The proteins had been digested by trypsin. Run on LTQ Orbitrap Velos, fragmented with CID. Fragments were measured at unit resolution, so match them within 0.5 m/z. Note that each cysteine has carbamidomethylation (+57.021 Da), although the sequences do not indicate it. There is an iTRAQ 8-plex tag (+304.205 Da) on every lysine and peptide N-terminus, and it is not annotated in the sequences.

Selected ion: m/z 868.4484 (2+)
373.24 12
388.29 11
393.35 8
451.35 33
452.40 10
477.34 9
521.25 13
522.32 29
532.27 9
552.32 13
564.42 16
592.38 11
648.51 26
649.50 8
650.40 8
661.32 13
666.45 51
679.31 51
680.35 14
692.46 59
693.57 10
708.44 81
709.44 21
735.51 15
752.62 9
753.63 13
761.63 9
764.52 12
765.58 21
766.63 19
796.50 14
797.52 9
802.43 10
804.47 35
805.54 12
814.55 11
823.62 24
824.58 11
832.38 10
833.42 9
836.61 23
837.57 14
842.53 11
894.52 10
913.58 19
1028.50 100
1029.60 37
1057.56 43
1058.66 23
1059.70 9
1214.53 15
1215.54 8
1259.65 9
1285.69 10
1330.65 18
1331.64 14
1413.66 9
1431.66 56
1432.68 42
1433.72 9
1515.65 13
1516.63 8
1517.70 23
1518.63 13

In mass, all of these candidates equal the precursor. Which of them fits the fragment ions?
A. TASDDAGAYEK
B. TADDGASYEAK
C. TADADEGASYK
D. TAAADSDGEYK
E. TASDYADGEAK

E, TASDYADGEAK. For the b and y ions, the match counts are 9 for A, 11 for B, 6 for C, 5 for D and 16 for E.

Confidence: high
Annotated peaks:
451.35,y1
522.32,y2
708.44,y4
894.52,y6
1057.56,y7
1259.65,y9
1330.65,y10
477.34,b2
564.42,b3
679.31,b4
842.53,b5
913.58,b6
1028.50,b7
1214.53,b9
1285.69,b10
661.32,b4-H2O
452.40,y1 isotope
680.35,b4 isotope
709.44,y4 isotope
1029.60,b7 isotope
1058.66,y7 isotope
1215.54,b9 isotope
1331.64,y10 isotope